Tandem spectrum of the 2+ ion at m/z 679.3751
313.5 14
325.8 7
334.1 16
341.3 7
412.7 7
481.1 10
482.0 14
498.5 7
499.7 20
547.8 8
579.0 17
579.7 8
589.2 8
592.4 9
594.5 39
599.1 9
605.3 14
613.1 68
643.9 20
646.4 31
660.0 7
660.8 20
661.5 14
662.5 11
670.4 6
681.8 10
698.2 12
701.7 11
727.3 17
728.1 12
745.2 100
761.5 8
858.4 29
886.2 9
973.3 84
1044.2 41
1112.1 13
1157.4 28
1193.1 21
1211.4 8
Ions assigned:
b5-18	482.0
y10(2+)	579.7
b6	613.1
precursor-18(2+)	670.4
y6-18	727.3
y6	745.2
y7	858.4
y8	973.3
y9	1044.2
b10	1112.1
y10	1157.4
b11	1211.4
Ranking:
1. SLLADIPDWTVK (confident)
Precursor mass error: +5.0 ppm | Share of listed intensity explained: 53% | Backbone bonds with an ion: 7 of 11 | From protein: Peptidase C39-like protein (C8U37_10557, A0A2T5IMZ4) | Protein positions: 97-108 | Species: Trichococcus patagoniensis

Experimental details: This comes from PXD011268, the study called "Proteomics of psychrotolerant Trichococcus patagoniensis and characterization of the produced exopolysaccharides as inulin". Organism(s): Trichococcus patagoniensis. The digest was prepared with trypsin. Acquisition: CID on LTQ Orbitrap. MS2 resolution: low (0.5 m/z tolerance).